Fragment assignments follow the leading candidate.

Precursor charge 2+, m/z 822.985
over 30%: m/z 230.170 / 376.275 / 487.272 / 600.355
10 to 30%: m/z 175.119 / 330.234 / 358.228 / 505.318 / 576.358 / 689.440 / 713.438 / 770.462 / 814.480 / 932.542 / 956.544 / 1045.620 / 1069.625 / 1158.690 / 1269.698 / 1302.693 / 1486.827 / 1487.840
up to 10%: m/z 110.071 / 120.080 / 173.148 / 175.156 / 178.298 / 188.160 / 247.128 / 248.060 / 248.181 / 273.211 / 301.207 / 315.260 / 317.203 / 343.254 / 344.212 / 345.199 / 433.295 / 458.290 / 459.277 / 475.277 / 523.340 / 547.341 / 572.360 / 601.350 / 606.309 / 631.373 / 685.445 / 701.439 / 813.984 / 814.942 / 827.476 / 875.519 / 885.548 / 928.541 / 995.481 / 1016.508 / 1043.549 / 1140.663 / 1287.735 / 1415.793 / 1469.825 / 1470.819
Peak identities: 376.275: y1, 505.318: y2, 576.358: y3, 689.440: y4, 875.519: y5, 932.542: y6, 1045.620: y7, 358.228: b1, 487.272: b2, 600.355: b3, 713.438: b4, 770.462: b5, 956.544: b6, 1069.625: b7, 1140.663: b8, 1269.698: b9, 330.234: a1, 459.277: a2, 572.360: a3, 685.445: a4, 928.541: a6, 813.984: precursor-H2O^2, 814.480: precursor-NH3^2, 230.170: intact tag
Peptide candidates:
1) (tmt)-QELLGWLAEK(tmt) (0.90)
Mods: a TMT 6/10/11-plex tag on the N-terminus and a TMT 6/10/11-plex tag on K10
Chemical formula: C71[13C]8H127N15[15N]2O20
Explained intensity: 65%
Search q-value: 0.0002
Measured neutral mass: 1643.955 Da

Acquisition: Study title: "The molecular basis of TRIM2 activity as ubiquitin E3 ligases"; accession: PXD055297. Species listed for the study: Homo sapiens and Mus musculus. The digesting enzyme was trypsin. Peptide fragmentation: HCD.